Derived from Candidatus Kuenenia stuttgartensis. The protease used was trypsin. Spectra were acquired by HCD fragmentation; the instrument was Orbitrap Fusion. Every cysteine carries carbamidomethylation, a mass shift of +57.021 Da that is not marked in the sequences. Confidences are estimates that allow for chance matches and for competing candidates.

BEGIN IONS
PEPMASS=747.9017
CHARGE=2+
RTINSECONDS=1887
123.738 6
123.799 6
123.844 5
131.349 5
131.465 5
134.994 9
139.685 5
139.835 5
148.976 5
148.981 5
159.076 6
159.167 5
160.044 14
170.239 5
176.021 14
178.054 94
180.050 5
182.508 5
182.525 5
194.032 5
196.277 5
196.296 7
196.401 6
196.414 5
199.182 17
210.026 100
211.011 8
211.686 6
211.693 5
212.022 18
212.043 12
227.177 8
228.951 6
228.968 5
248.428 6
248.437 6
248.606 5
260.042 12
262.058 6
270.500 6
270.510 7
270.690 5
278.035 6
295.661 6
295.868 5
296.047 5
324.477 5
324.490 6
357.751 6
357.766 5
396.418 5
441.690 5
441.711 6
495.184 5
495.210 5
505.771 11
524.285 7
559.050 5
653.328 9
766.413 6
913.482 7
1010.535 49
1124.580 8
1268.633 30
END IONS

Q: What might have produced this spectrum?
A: ILGSNPFLEFTTR (99%)

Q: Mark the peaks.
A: 1010.535 [y8], 1268.633 [y11], 199.182 [a2], 505.771 [y8(2+)], 653.328 [y5], 227.177 [b2], 1124.580 [y9], 913.482 [y7], 524.285 [y4], 766.413 [y6]

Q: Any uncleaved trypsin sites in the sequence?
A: None present.